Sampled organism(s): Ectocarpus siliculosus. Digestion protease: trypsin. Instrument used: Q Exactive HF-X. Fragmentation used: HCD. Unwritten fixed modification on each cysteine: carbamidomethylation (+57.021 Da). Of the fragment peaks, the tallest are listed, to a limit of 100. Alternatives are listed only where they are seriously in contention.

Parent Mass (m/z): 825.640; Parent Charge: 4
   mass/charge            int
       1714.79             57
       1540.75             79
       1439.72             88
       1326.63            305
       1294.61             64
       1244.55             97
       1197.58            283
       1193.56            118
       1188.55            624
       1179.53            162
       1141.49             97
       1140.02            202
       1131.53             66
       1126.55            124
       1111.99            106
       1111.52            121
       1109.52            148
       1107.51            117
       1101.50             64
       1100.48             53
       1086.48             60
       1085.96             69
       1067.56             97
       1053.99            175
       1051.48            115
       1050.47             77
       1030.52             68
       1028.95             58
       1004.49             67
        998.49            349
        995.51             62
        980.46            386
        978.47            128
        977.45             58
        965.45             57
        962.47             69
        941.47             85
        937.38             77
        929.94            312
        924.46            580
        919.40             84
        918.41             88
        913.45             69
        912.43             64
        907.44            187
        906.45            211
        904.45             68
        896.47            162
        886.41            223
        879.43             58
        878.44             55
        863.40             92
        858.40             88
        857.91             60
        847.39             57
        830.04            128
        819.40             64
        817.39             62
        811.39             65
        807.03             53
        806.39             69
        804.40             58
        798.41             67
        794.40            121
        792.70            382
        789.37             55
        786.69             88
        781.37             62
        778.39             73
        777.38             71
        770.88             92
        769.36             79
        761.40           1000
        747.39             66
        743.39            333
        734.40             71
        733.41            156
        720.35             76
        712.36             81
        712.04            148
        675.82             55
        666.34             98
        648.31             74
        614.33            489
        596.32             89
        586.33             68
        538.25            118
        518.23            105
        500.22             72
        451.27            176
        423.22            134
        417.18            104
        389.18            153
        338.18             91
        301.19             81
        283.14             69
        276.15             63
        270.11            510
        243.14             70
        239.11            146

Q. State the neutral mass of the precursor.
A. The value is 3298.531 Da, the product of (m/z − 1.00728) and 4.

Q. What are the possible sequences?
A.
  HTVLYFYPGDFTSGCTIE[Methyl]AQGFQKDFEK: 99%

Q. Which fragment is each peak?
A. {"239.11": "b2", "270.11": "internal PGD", "276.15": "y2", "338.18": "b3", "417.18": "internal PGDF", "423.22": "y3", "451.27": "b4", "518.23": "internal CTIE[Methyl]", "538.25": "y4", "586.33": "a5", "596.32": "b5-H2O", "614.33": "b5", "666.34": "y5", "743.39": "b6-H2O", "761.40": "b6", "777.38": "y6-NH3", "792.70": "y21+++", "794.40": "y6", "857.91": "y14++", "886.41": "y15++", "896.47": "a7", "906.45": "b7-H2O", "924.46": "b7", "929.94": "y16++", "941.47": "y7", "980.46": "b17++", "998.49": "y8", "1053.99": "y18++", "1109.52": "y9-NH3", "1111.52": "y19++", "1126.55": "y9", "1140.02": "y20++", "1179.53": "y21-H2O++", "1188.55": "y21++", "1193.56": "b10", "1197.58": "y10"}

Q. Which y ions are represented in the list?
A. y2, y3, y4, y5, y6, y7, y8, y9, y10, y14, y15, y16, y18, y19, y20 and y21.

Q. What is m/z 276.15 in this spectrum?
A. m/z 276.15 is identified as y2, representing the last 2 residues (EK), charge 1+.